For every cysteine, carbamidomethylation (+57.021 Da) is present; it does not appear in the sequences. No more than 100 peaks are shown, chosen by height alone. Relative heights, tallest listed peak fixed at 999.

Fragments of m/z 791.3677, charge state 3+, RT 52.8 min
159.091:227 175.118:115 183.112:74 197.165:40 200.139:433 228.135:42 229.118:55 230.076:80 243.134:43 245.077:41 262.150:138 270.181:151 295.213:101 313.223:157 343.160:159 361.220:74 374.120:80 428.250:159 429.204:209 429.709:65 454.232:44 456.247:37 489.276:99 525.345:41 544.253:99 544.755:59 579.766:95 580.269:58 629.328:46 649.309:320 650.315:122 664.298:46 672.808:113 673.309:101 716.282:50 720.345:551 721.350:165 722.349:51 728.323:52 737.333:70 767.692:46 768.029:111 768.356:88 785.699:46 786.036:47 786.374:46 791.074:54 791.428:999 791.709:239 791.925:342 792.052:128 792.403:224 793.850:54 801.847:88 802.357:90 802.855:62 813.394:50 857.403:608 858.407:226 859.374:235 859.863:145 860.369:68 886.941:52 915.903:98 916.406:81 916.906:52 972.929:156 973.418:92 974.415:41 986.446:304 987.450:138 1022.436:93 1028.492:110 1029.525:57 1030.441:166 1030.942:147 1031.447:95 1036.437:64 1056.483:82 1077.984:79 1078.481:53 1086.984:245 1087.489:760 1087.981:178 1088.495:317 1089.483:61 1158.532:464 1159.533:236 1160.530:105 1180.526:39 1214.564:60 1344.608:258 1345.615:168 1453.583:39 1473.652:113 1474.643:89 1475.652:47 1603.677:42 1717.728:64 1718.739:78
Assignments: W immonium = 159.091 | y1 = 175.118 | b2-NH3 = 183.112 | b2 = 200.139 | NL internal = 228.135 | LD internal = 229.118 | DN internal = 230.076 | DE internal = 245.077 | y2 = 262.150 | b3-H2O = 295.213 | b3 = 313.223 | LDN internal = 343.160 | y3 = 361.220 | DEE internal = 374.120 | b4 = 428.250 | y7²⁺ = 429.204 | y7²⁺ isotope = 429.709 | LDNL internal = 456.247 | y4 = 489.276 | y9²⁺ = 544.253 | y9²⁺ isotope = 544.755 | y10²⁺ = 579.766 | y10²⁺ isotope = 580.269 | y5 = 649.309 | y5 isotope = 650.315 | y11-NH3²⁺ = 664.298 | y11²⁺ = 672.808 | y11²⁺ isotope = 673.309 | y6 = 720.345 | y6 isotope = 721.350 | y6 2nd isotope = 722.349 | y12-H2O²⁺ = 728.323 | y12²⁺ = 737.333 | y19³⁺ = 767.692 | y19³⁺ isotope = 768.029 | precursor-NH3³⁺ = 785.699 | precursor-NH3³⁺ isotope = 786.036 | precursor-NH3³⁺ 2nd isotope = 786.374 | y13²⁺ = 801.847 | y7 = 857.403 | y7 isotope = 858.407 | y15²⁺ = 915.903 | y15²⁺ isotope = 916.406 | y15²⁺ 2nd isotope = 916.906 | y16²⁺ = 972.929 | y8 = 986.446 | y8 isotope = 987.450 | b9 = 1028.492 | y17²⁺ = 1030.441 | y17²⁺ isotope = 1030.942 | y17²⁺ 2nd isotope = 1031.447 | y18-H2O²⁺ = 1077.984 | y18-H2O²⁺ isotope = 1078.481 | y18²⁺ = 1086.984 | y9 = 1087.489 | y9 isotope = 1088.495 | y10 = 1158.532 | y10 isotope = 1159.533 | y10 2nd isotope = 1160.530 | b10 = 1214.564 | y11 = 1344.608 | y11 isotope = 1345.615 | y12 = 1473.652 | y12 isotope = 1474.643 | y12 2nd isotope = 1475.652 | y14 = 1717.728 | y14 isotope = 1718.739
Peptide candidates:
* AKLDNLDEEWATEHACQVSR | confident
Elemental formula: C99H154N30O36S
Error: -2.1 ppm
Explained intensity: 71%
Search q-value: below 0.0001
Protein: Protein odr-4 homolog (ODR4, Q5SWX8)
Position in protein: 62-81
Neutral mass: 2371.081 Da

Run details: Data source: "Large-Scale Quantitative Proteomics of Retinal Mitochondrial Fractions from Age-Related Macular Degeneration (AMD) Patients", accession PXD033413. Sample organism: Homo sapiens. The sample: material: retinal pigment epithelium, organelle-enriched fraction; clinical group: early AMD (Minnesota Grading System stage 2). Proteolysis was carried out with trypsin. Instrument used: Orbitrap Fusion Lumos.